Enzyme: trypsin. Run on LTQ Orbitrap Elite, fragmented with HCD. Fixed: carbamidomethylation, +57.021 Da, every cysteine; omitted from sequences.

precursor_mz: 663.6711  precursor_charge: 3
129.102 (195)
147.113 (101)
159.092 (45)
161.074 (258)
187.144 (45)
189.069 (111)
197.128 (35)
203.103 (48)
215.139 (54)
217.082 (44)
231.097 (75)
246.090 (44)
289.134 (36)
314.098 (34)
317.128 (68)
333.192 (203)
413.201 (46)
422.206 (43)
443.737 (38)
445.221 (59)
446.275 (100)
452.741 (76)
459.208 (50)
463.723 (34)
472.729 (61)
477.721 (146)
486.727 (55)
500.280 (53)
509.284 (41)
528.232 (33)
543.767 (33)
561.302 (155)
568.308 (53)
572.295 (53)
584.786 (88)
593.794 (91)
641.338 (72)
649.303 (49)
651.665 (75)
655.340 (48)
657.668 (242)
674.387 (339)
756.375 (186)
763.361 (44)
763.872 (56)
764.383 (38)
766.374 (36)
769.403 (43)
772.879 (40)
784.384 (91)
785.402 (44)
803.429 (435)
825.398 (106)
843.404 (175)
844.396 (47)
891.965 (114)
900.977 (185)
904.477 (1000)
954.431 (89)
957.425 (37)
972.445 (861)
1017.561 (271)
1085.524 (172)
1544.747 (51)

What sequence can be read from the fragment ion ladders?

With m/z 663.6711 and charge 3+, the precursor has a neutral mass of 1987.991 Da.

y series read C-terminus first; origin at water plus a proton (19.018):
y1 147.113: +128.095 = K
y2 333.192: +186.079 = W
y3 446.275: +113.083 = L/I
y4 561.302: +115.027 = D
y5 674.387: +113.085 = L/I
y6 803.429: +129.042 = E
y7 904.477: +101.048 = T
y8 1017.561: +113.084 = L/I
How far from the last y ion to MH+? 971.44 = a gap of unknown composition

Reading from the N-terminal end, the b series starts at a proton (1.007):
b2 189.069: +188.062 = a gap consistent with G + M, or S + T
b3 246.090: +57.021 = G
b4 317.128: +71.038 = A
b5 445.221: +128.093 = K
b7 641.338: +196.117 = a gap consistent with P + V
b8 756.375: +115.037 = D
b9 843.404: +87.029 = S
b10 972.445: +129.041 = E
b11 1085.524: +113.079 = L/I

These steps get as far as {188.062}GAK{196.117}DSELTELDLWK, leaving the gaps open. Each L may be isoleucine.

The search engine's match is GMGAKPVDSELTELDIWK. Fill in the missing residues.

188.062: GM, 188.062 by calculation
196.117: PV, 196.121 by calculation
The whole peptide comes to 1987.992 Da, against 1987.991 measured.

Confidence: 99%
Peak assignments: 147.113 -> y1 | 333.192 -> y2 | 446.275 -> y3 | 561.302 -> y4 | 674.387 -> y5 | 803.429 -> y6 | 904.477 -> y7 | 452.741 -> y7++ | 1017.561 -> y8 | 509.284 -> y8++ | 900.977 -> y16++ | 189.069 -> b2 | 246.090 -> b3 | 317.128 -> b4 | 445.221 -> b5 | 641.338 -> b7 | 756.375 -> b8 | 843.404 -> b9 | 422.206 -> b9++ | 972.445 -> b10 | 486.727 -> b10++ | 1085.524 -> b11 | 593.794 -> b12++ | 129.102 -> y1-H2O | 443.737 -> y7-H2O++ | 500.280 -> y8-H2O++ | 764.383 -> y13-NH3++ | 891.965 -> y16-H2O++ | 825.398 -> b9-H2O | 413.201 -> b9-H2O++ | 954.431 -> b10-H2O | 477.721 -> b10-H2O++ | 584.786 -> b12-H2O++ | 649.303 -> b13-H2O++ | 763.361 -> b15-H2O++ | 161.074 -> a2 | 289.134 -> a4 | 657.668 -> p-H2O+++ | 187.144 -> int. LT-CO | 197.128 -> int. PV | 203.103 -> int. TE-CO | 215.139 -> int. LT | 217.082 -> int. SE | 231.097 -> int. TE | 459.208 -> int. TELD | 528.232 -> int. PVDSE | 159.092 -> imm(W)